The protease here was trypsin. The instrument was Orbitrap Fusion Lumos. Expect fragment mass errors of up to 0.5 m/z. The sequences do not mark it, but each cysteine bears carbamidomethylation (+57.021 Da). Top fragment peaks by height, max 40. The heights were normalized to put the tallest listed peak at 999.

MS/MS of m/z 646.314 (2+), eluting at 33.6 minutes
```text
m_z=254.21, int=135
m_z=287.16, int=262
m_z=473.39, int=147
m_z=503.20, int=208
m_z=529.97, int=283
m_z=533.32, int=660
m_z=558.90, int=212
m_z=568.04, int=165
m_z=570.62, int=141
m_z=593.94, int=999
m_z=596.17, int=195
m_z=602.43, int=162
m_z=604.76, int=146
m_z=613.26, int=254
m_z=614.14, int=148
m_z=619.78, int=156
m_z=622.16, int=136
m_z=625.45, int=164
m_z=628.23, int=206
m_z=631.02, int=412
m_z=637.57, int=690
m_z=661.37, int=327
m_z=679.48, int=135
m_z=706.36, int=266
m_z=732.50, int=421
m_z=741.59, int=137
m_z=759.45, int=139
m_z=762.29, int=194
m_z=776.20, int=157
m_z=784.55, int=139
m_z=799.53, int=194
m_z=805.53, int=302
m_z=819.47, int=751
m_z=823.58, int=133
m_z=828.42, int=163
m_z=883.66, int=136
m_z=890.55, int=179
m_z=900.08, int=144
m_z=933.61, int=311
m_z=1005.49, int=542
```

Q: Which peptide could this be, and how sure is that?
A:
1. TGQWSAKPTCR, 99%

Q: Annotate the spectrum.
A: y7 (819.47), parent-H2O++ (637.57), y4 (533.32), y8 (1005.49), y6 (732.50), y5 (661.37), b3 (287.16), b6-H2O (613.26), y8++ (503.20), a8 (828.42), b7 (759.45)